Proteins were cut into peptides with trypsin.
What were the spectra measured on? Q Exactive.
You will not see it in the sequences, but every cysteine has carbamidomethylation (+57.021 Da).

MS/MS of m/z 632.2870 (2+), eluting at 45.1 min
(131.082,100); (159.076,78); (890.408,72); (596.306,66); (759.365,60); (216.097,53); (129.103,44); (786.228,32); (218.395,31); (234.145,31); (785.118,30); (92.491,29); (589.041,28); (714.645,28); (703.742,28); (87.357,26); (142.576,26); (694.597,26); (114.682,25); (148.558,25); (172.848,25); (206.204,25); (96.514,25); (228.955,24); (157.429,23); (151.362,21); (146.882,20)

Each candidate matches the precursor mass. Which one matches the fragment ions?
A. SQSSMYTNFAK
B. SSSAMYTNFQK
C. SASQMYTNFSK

Best fit: C

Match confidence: 0.99
Fragment assignments: y1-H2O 129.103; a2 131.082; b2 159.076; SQ internal 216.097; y2 234.145; y5 596.306; y6 759.365; y7 890.408